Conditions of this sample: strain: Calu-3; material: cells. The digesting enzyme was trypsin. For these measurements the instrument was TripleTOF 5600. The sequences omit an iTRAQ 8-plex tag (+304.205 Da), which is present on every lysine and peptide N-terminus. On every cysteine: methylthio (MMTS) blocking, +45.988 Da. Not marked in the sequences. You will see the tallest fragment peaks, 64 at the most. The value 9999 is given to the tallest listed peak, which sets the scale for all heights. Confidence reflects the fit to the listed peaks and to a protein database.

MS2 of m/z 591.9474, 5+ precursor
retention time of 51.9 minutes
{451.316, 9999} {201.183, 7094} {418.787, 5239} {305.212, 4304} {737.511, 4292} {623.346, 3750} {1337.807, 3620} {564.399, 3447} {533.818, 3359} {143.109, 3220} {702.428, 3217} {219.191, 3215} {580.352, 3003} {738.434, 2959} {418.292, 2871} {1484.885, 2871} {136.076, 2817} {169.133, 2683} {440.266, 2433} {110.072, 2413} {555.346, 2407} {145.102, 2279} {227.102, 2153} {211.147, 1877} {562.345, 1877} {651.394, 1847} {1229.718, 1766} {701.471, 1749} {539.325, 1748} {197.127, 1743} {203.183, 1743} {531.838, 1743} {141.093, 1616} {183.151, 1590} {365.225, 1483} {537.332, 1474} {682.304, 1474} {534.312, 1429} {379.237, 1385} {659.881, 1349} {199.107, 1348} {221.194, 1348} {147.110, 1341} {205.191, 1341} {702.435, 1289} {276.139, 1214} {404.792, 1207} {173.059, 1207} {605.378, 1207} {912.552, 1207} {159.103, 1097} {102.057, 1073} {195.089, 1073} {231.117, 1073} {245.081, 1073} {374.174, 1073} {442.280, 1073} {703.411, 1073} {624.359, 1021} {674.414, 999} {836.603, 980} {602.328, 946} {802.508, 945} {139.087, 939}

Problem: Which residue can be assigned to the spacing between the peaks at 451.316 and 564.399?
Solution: For a gap of 113.083, the match is leucine or isoleucine (L/I), with residue mass 113.084.

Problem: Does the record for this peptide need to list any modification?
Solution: No, there is none to report.

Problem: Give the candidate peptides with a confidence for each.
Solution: KVPEFQFLIGDEAATHLK
Confidence: firm, 99%
Other candidates: -

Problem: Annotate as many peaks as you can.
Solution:
mz,ion
451.316,y1
564.399,y2
701.471,y3
802.508,y4
623.346,y9++
737.511,b1
418.787,b2++
531.838,b4++
605.378,b5++
1337.807,b6
1484.885,b7
110.072,imm(H)
305.212,tag ion

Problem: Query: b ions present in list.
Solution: b1, b2, b4, b5, b6 and b7.

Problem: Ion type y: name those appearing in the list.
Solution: y1, y2, y3, y4 and y9.